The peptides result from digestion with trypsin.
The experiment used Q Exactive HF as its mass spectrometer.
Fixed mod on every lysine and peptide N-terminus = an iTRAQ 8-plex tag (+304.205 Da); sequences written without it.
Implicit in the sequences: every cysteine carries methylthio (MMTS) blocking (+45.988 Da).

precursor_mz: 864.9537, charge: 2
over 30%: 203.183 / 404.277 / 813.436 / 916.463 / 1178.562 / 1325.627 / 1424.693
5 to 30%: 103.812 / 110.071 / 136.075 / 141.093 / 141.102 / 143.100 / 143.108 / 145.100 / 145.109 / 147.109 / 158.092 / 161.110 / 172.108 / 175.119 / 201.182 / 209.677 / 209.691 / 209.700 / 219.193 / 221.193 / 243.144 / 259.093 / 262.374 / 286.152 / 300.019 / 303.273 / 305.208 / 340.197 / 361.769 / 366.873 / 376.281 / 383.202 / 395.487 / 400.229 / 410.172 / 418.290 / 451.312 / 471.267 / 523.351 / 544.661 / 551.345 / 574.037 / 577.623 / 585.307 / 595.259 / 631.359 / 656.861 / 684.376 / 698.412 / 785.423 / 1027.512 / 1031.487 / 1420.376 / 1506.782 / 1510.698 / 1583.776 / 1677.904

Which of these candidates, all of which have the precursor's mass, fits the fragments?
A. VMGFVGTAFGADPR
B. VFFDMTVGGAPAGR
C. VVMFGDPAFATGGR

Answer: B
b and y ions matched to peaks: 3 for A, 14 for B and 3 for C.

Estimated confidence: 99%
Peak identities: 158.092 -> y1-NH3 | 175.119 -> y1 | 286.152 -> y3-NH3 | 376.281 -> a1 | 383.202 -> y4-NH3 | 400.229 -> y4 | 404.277 -> b1 | 410.172 -> internal FFD | 471.267 -> y5 | 523.351 -> a2 | 551.345 -> b2 | 585.307 -> y7 | 684.376 -> y8 | 698.412 -> b3 | 785.423 -> y9 | 813.436 -> b4 | 916.463 -> y10 | 1027.512 -> b6-H2O | 1031.487 -> y11 | 1178.562 -> y12 | 1325.627 -> y13